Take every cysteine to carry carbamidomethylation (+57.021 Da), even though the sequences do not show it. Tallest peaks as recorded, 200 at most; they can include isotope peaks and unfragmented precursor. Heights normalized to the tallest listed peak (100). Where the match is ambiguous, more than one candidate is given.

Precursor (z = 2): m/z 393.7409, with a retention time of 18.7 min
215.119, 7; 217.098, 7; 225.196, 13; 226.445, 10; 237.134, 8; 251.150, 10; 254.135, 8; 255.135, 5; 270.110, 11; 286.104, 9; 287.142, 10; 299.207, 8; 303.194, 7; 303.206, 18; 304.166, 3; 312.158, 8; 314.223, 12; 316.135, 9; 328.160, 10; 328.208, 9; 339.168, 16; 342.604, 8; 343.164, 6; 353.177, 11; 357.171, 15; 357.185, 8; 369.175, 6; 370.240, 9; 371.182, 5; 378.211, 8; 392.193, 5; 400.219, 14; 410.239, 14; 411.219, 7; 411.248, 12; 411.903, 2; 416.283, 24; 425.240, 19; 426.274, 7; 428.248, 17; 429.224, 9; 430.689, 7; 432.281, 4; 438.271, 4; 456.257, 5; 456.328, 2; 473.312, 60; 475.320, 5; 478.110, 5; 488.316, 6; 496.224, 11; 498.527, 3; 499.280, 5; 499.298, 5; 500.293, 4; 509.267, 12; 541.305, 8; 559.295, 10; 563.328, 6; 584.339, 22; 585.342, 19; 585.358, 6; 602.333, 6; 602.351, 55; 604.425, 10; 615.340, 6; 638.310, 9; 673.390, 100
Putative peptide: IAEGLGVK
Confidence: almost certain
Mods: none
Calculated mass: 785.4647 Da
Bonds covered: 6 of 7
Taxon: Brucella abortus
Neutral mass: 785.467 Da
Order not fixed by the main ion series: V7-K8
What each peak is:
y3	303.206
y4	416.283
y5	473.312
y6	602.351
y7	673.390
b6	541.305
y6-H2O	584.339
b4-H2O	353.177

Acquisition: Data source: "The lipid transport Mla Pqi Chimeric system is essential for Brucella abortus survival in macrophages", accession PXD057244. The origin of the sample is Brucella abortus. Sample details: material: cell lysate; extract: Strep-tag affinity pull-down of MpcA (MagStrep XT beads). Peptides were produced with trypsin as the protease. Data acquired on timsTOF Pro.